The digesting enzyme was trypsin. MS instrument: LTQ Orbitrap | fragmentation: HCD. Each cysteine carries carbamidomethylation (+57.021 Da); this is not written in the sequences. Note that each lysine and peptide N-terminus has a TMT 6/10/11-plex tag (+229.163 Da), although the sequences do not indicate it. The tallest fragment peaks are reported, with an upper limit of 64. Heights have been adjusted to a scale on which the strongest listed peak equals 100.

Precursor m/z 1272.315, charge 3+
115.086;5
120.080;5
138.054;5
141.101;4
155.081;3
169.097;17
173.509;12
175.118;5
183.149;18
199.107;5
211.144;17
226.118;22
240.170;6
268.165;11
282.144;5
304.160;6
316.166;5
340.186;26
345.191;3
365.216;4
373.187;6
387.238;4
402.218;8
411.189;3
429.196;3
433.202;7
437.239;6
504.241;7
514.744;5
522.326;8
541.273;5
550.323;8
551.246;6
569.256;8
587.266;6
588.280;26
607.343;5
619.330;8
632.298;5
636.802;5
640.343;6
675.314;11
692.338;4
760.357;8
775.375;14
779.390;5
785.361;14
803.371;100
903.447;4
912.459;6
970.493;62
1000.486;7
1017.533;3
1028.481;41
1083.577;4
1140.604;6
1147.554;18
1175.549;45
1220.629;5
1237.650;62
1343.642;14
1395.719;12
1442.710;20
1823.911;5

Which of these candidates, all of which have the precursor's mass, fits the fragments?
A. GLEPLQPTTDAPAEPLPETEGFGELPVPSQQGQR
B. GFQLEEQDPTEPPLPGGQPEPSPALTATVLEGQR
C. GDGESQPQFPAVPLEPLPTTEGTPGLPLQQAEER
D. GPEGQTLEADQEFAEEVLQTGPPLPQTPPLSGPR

Answer: C

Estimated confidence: 99%
Ion assignments:
- 803.371: b6
- 1237.650: y11
- 970.493: y8
- 1175.549: b9
- 1028.481: b8
- 340.186: PLE internal
- 588.280: b4
- 226.118: QP internal
- 1442.710: b12
- 183.149: PL-28 internal
- 1147.554: a9
- 211.144: PL internal
- 169.097: PA internal
- 1343.642: b11
- 775.375: a6
- 785.361: b6-18
- 1395.719: y13
- 675.314: b5
- 268.165: PAV internal
- 402.218: b2
- 619.330: y11^2
- 550.323: PLEPL internal
- 760.357: y6
- 504.241: y4
- 1000.486: a8
- 433.202: y3
- 1140.604: y10
- 304.160: y2
- 373.187: PQF internal
- 437.239: PLEP internal
- 640.343: PQFPAV internal
- 912.459: y17^2
- 587.266: PTTEGT internal
- 175.118: y1
- 120.080: Imm-F
- 541.273: PQFPA internal
- 1220.629: y11-17
- 632.298: y5
- 316.166: FPA internal
- 199.107: PT internal
- 607.343: PAVPLE internal
- 1823.911: y17
- 141.101: PA-28 internal
- 365.216: PAVP internal
- 903.447: y17-18^2
- 1083.577: y9
- 429.196: PTTE internal
- 155.081: PG internal
- 1017.533: y19^2